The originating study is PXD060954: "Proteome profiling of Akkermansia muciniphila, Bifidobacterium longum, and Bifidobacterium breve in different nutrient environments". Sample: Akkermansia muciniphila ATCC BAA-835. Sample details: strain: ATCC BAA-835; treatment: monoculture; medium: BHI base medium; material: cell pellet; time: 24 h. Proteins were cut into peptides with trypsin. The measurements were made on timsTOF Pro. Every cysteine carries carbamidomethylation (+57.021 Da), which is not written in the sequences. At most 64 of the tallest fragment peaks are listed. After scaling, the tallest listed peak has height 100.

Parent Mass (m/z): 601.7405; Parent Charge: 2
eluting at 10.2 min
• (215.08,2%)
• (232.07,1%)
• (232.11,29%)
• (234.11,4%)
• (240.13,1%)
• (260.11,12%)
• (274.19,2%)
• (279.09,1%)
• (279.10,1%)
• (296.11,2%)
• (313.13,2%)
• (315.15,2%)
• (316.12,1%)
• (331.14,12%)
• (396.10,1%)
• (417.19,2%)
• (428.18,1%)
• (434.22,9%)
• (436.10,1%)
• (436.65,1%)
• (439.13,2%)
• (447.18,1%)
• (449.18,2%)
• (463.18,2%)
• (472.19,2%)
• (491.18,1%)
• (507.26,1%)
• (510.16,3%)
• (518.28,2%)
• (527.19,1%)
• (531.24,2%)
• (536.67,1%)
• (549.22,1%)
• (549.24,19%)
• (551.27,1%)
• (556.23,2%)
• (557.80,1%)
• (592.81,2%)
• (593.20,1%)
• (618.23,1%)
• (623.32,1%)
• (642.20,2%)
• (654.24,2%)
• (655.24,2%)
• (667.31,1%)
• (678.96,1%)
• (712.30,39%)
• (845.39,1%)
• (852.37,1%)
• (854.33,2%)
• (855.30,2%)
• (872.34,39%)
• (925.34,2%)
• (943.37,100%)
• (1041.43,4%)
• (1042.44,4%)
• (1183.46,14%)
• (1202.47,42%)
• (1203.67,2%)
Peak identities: 274.19 y2; 434.22 y3; 549.24 y4; 712.30 y5; 872.34 y6; 943.37 y7; 472.19 y7(2+); 1042.44 y8; 260.11 b2; 331.14 b3; 491.18 b4; 654.24 b5; 417.19 y3-17; 531.24 y4-18; 854.33 y6-18; 855.30 y6-17; 463.18 y7-18(2+); 313.13 b3-18; 232.11 a2; 1202.47 precursor; 279.10 int YD; 510.16 int ACYD
Likeliest peptide: CVACYDCVR [confident, 99%]
Share of listed intensity explained: 83%
Bonds covered: 7 of 8
Protein match: 4Fe-4S ferredoxin iron-sulfur binding domain protein (Amuc_0962, B2UQQ9)
Species: Akkermansia muciniphila
Neutral mass: 1201.466 Da
Stretches of unproven order: V8-R9